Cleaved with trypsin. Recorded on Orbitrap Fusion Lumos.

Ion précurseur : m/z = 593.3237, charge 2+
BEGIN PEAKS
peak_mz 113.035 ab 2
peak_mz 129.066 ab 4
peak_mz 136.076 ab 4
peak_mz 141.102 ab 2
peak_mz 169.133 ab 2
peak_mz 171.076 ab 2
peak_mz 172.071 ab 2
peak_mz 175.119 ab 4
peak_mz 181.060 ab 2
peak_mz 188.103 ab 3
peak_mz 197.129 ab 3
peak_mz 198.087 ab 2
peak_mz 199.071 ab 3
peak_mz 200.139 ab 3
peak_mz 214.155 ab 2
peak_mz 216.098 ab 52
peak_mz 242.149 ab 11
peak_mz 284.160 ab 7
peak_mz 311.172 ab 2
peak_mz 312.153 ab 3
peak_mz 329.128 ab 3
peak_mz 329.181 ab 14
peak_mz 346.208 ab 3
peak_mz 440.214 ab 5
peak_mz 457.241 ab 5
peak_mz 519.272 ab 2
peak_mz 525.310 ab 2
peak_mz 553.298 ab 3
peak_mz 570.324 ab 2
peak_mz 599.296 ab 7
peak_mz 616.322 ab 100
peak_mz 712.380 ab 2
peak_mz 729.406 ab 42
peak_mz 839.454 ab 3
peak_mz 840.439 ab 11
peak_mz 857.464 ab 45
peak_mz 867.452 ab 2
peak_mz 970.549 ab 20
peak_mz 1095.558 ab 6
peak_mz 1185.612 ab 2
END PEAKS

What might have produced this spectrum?
TNIQLPAC(+57.02)LR, 0.99

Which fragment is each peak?
616.322 (y5), 216.098 (b2), 857.464 (y7), 729.406 (y6), 970.549 (y8), 329.181 (b3), 242.149 (internal IQ), 840.439 (y7-NH3), 599.296 (y5-NH3), 457.241 (b4), 440.214 (b4-NH3), 175.119 (y1), 329.128 (internal PAC(+57.02)), 199.071 (b2-NH3), 188.103 (a2), 553.298 (b5-NH3), 312.153 (b3-NH3), 198.087 (b2-H2O), 519.272 (y4), 712.380 (y6-NH3), 570.324 (b5), 311.172 (b3-H2O), 214.155 (internal IQ-CO)

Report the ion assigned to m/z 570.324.
m/z 570.324, ion b5, the first 5 residues (TNIQL), charge 1+.

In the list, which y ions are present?
y1, y4, y5, y6, y7 and y8.

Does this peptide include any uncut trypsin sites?
No.

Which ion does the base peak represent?
Ion y5 is the peak at m/z 616.322: the last 5 residues (PACLR), charge 1+.